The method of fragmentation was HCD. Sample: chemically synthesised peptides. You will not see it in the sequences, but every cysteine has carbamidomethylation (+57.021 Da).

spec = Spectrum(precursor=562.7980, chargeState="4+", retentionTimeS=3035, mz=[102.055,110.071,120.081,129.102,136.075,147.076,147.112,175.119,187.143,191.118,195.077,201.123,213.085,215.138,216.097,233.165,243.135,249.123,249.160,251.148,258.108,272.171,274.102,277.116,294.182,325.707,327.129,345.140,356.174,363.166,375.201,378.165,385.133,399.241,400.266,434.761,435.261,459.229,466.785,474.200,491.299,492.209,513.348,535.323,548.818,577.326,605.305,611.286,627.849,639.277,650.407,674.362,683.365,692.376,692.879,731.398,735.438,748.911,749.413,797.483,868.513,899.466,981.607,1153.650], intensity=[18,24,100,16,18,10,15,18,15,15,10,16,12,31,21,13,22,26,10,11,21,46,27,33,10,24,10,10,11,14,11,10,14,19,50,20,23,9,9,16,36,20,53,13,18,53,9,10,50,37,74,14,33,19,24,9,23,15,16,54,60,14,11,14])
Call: FETNFLLETGDIAFHIKPR
Confidence: 0.99
Mods: none | Calculated mass: 2247.1688 Da | Mass error: -2.6 ppm | Backbone bonds with an ion: 17 of 18 | Precursor neutral mass: 2247.163 Da | Order taken from the database: F1-E2
Annotated peaks: 120.081 (imm F) | 650.407 (y5+) | 868.513 (y7+) | 797.483 (y6+) | 513.348 (y4+) | 577.326 (y10++) | 400.266 (y3+) | 627.849 (y11++) | 272.171 (y2+) | 639.277 (b5+) | 491.299 (y8++) | 683.365 (y12-H2O++) | 277.116 (b2+) | 215.138 (internal LE-CO) | 274.102 (internal TGD) | 249.123 (a2+) | 110.071 (imm H) | 325.707 (y5++) | 692.879 (y12++ iso1) | 243.135 (internal LE) | 216.097 (internal TN) | 434.761 (y7++) | 492.209 (b4+) | 399.241 (y6++) | 692.376 (y12++) | 175.119 (y1+) | 102.055 (imm E) | 548.818 (y9++) | 749.413 (y13++ iso1) | 474.200 (b4-H2O+) | 748.911 (y13++) | 363.166 (internal TNF) | 1153.650 (y10+) | 981.607 (y8+) | 375.201 (internal NFL) | 251.148 (internal HI) | 378.165 (b3+) | 327.129 (internal ETN-H2O) | 345.140 (internal ETN)